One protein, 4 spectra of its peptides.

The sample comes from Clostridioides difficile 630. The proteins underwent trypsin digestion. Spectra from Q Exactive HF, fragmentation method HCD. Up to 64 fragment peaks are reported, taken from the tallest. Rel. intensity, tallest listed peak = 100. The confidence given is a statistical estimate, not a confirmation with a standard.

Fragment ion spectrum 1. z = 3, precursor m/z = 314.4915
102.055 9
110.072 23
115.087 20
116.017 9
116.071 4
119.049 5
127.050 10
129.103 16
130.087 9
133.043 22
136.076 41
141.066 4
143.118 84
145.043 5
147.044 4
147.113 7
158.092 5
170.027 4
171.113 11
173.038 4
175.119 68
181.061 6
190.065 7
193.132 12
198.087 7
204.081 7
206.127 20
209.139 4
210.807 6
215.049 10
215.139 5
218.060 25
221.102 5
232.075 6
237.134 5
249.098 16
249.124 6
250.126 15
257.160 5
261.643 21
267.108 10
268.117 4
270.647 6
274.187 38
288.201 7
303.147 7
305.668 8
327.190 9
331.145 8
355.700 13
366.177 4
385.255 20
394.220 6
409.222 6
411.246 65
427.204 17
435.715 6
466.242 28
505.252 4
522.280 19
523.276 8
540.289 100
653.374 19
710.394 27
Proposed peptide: AC[Carbamidomethyl]GIEHVR
Match confidence: high
Fragment matches: 175.12 y1, 274.19 y2, 411.25 y3, 206.13 y3++, 540.29 y4, 270.65 y4++, 653.37 y5, 327.19 y5++, 710.39 y6, 355.70 y6++, 435.72 y7++, 232.08 b2, 158.09 y1-NH3, 257.16 y2-NH3, 394.22 y3-NH3, 522.28 y4-H2O, 261.64 y4-H2O++, 427.20 y7-NH3++, 204.08 a2, 143.12 internal GI-CO, 171.11 internal GI, 190.07 internal C[Carbamidomethyl]G-CO, 209.14 internal HV-CO, 218.06 internal C[Carbamidomethyl]G, 237.13 internal HV, 249.10 internal EH-H2O, 267.11 internal EH, 331.15 internal C[Carbamidomethyl]GI, 366.18 internal EHV, 102.06 imm. E, 110.07 imm. H, 133.04 imm. C(cam)

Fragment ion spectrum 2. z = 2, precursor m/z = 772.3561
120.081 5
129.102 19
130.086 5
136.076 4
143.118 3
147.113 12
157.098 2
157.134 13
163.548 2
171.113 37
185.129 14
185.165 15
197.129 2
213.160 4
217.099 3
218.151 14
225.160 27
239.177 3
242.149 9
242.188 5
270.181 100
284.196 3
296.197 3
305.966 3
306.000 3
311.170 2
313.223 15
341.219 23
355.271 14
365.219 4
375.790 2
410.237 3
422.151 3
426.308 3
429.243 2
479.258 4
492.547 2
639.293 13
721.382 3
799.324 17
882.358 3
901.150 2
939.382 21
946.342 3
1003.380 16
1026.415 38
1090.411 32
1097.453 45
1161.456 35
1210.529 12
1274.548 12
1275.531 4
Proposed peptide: IGVIASGM[Oxidation]C[Carbamidomethyl]C[Carbamidomethyl]NFAK
Match confidence: high
Fragment matches: 147.11 y1, 218.15 y2, 365.22 y3, 479.26 y4, 639.29 y5, 799.32 y6, 1003.38 y8, 1090.41 y9, 1161.46 y10, 171.11 b2, 270.18 b3, 129.10 y1-H2O, 130.09 y1-NH3, 882.36 y7-CH4SO, 939.38 y8-CH4SO, 1026.42 y9-CH4SO, 1097.45 y10-CH4SO, 1210.53 y11-CH4SO, 143.12 a2, 242.19 a3, 157.10 internal GV, 157.13 internal IA-CO, 185.13 internal IA, 185.17 internal VI-CO, 213.16 internal VI, 284.20 internal VIA, 341.22 internal GVIA, 422.15 internal C[Carbamidomethyl]NF, 120.08 imm. F

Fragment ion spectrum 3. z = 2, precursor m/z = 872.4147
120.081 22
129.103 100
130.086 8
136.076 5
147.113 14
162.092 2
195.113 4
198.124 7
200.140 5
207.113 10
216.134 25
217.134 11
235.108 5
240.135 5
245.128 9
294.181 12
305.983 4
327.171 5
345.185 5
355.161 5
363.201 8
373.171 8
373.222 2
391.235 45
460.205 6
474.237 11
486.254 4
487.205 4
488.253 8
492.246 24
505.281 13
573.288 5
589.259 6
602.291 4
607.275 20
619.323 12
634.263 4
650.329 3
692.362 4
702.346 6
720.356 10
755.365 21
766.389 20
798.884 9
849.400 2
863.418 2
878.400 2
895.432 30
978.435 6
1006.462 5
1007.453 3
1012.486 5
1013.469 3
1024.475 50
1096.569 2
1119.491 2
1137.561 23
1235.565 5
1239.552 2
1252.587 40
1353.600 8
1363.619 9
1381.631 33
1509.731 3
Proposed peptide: FSKEDIEEFNNPFK
Match confidence: high
Fragment matches: 147.11 y1, 294.18 y2, 391.24 y3, 505.28 y4, 619.32 y5, 766.39 y6, 895.43 y7, 1024.48 y8, 1137.56 y9, 1252.59 y10, 1381.63 y11, 1509.73 y12, 755.37 y12++, 798.88 y13++, 235.11 b2, 363.20 b3, 492.25 b4, 607.28 b5, 720.36 b6, 849.40 b7, 978.44 b8, 1239.55 b10, 1353.60 b11, 129.10 y1-H2O, 130.09 y1-NH3, 373.22 y3-H2O, 488.25 y4-NH3, 602.29 y5-NH3, 878.40 y7-NH3, 1006.46 y8-H2O, 1007.45 y8-NH3, 1235.57 y10-NH3, 1363.62 y11-H2O, 474.24 b4-H2O, 589.26 b5-H2O, 702.35 b6-H2O, 207.11 a2, 692.36 a6, 863.42 precursor-H2O++, 198.12 internal SK-H2O, 216.13 internal SK, 217.13 internal PF-CO, 245.13 internal PF, 355.16 internal KED-H2O, 373.17 internal KED, 460.21 internal SKED, 486.25 internal KEDI, 487.21 internal EDIE, 120.08 imm. F

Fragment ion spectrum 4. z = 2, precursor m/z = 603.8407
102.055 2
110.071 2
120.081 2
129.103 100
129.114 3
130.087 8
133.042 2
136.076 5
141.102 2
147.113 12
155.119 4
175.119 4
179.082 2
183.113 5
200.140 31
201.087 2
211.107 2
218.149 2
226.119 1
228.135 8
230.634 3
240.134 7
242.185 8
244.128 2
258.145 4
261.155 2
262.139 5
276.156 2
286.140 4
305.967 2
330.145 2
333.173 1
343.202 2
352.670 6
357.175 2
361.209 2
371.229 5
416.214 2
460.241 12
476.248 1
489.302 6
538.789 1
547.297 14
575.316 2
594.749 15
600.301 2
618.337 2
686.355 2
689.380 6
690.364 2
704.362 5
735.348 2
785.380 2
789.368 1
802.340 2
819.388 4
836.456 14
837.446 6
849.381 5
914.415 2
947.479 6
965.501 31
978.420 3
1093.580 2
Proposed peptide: IKEFAEKVDK
Match confidence: high
Fragment matches: 147.11 y1, 262.14 y2, 361.21 y3, 489.30 y4, 618.34 y5, 689.38 y6, 836.46 y7, 965.50 y8, 1093.58 y9, 547.30 y9++, 242.19 b2, 371.23 b3, 129.10 y1-H2O, 130.09 y1-NH3, 244.13 y2-H2O, 343.20 y3-H2O, 947.48 y8-H2O, 538.79 y9-NH3++, 476.25 internal KEFA, 102.06 imm. E, 120.08 imm. F

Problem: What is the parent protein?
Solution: Indolepyruvate oxidoreductase subunit IorA (iorA, Q181W5).

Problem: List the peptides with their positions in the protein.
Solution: IGVIASGMCCNFAK (230-243), IKEFAEKVDK (266-275), ACGIEHVR (477-484), FSKEDIEEFNNPFK (522-535).

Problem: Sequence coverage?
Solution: 46 of 595 residues; coverage 8%.